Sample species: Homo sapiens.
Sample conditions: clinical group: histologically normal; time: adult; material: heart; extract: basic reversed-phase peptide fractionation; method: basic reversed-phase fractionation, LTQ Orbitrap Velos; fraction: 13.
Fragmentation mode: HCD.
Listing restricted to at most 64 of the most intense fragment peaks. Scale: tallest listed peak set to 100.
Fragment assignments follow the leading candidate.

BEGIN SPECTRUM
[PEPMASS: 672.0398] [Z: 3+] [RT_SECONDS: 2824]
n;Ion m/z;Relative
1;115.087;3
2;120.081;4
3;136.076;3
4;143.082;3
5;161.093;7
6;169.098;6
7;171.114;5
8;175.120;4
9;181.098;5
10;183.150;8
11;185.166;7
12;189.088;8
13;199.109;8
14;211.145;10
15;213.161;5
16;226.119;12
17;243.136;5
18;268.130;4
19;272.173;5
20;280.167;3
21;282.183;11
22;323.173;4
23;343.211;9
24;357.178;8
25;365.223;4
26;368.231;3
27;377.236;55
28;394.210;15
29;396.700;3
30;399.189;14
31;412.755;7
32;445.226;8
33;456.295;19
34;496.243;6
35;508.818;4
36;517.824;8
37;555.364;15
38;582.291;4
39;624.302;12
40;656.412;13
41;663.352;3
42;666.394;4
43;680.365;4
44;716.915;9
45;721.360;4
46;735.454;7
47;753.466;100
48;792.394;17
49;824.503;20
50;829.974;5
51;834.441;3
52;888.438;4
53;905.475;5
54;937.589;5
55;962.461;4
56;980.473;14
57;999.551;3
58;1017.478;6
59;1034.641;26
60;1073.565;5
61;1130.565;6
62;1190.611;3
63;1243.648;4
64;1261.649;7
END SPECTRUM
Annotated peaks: [(161.09, "a2"), (169.10, "int. PA"), (171.11, "int. TP-CO"), (175.12, "y1"), (181.10, "int. TP-H2O"), (183.15, "int. PL-CO"), (185.17, "int. VL-CO"), (189.09, "b2"), (199.11, "int. TP"), (211.15, "int. PL"), (213.16, "int. VL"), (226.12, "int. PQ"), (268.13, "b3-H2O"), (272.17, "y2"), (282.18, "int. PLA"), (323.17, "int. PQP"), (343.21, "y3"), (357.18, "b4"), (368.23, "y7-H2O^2+"), (377.24, "y7^2+"), (394.21, "int. PAPQ"), (399.19, "int. PTAE"), (412.76, "y8^2+"), (456.30, "y4"), (496.24, "int. PTAEP"), (508.82, "y10-H2O^2+"), (517.82, "y10^2+"), (555.36, "y5"), (582.29, "b6"), (624.30, "int. PQPTAE"), (656.41, "y6"), (716.92, "y14^2+"), (735.45, "y7-H2O"), (753.47, "y7"), (824.50, "y8"), (937.59, "y9"), (962.46, "b10-H2O"), (980.47, "b10"), (1034.64, "y10"), (1190.61, "b12"), (1243.65, "b13-H2O"), (1261.65, "b13")]
Candidates:
1) STPAPQPTAEPLAPTVLAPR: 99%
Elemental formula: C90H148N24O28 | Calculated monoisotopic mass: 2013.0895 Da | Precursor error: +4.0 ppm | Intensity explained: 82% | Bonds covered: 13 of 19 | Source protein: Synaptopodin 2-like protein (SYNPO2L, Q9H987) | Location: 891-910 | Taxon: Homo sapiens | Order not fixed by the main ion series: S1-T2, P3-A4, P5-Q6, P7-E10